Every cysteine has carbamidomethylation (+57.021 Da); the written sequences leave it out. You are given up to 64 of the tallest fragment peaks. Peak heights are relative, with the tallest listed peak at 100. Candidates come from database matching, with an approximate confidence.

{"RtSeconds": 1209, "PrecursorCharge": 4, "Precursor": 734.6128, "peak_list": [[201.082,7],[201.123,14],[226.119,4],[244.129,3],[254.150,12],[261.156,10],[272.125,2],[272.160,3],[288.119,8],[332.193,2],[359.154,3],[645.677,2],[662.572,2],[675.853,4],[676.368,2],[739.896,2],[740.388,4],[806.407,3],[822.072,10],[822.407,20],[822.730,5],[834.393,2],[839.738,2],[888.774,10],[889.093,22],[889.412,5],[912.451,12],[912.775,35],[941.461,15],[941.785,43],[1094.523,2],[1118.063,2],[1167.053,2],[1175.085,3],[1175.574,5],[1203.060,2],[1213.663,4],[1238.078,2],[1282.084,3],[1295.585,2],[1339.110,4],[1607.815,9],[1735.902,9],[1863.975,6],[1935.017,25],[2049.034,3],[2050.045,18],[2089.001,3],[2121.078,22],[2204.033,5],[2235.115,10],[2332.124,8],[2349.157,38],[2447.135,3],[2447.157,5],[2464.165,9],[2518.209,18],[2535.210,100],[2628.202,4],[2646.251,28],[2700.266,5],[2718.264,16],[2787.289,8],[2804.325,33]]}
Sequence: ISAEADNNADAQKEQHGIREGIANAANK, probability 0.99
Modifications: none; Monoisotopic mass: 2934.4180 Da; Error: +1.4 ppm; Intensity explained: 72%; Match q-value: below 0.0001; Protein: Trehalose-6-phosphate synthase (SMACR_06043, A0A8S8ZHB7); Protein positions: 478-505; Stretches of unproven order: Q15-H16, G17-A25, N27-K28
Fragment annotation: 261.156 y2, 332.193 y3, 1213.663 y12, 739.896 y14^2, 1607.815 y15, 1735.902 y16, 1863.975 y17, 1935.017 y18, 645.677 y18^3, 2050.045 y19, 2121.078 y20, 2235.115 y21, 1118.063 y21^2, 2349.157 y22, 1175.085 y22^2, 2464.165 y23, 822.072 y23^3, 2535.210 y24, 888.774 y25^3, 912.451 y26^3, 941.461 y27^3, 201.123 b2, 272.160 b3, 244.129 y2-NH3, 2332.124 y22-NH3, 2447.157 y23-NH3, 2518.209 y24-NH3, 2646.251 y25-H2O, 2718.264 y26-NH3, 2804.325 y27-H2O, 254.150 b3-H2O, 272.125 internal AEA, 288.119 internal SAE, 359.154 internal SAEA, 822.407 y23^3 isotope

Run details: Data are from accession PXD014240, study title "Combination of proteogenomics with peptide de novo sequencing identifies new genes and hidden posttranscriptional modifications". Biological source: Sordaria macrospora. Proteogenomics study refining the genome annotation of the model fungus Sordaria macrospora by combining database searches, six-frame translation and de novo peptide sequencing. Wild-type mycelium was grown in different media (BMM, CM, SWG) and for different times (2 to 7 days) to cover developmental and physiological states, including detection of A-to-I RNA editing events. Experimental condition: strain: R19027 (wild type); genotype: wild type; genome: PRJNA391581; material: mycelium; time: 7 days; medium: BMM liquid medium; method: trypsin digestion, pH 8. The peptides result from digestion with trypsin.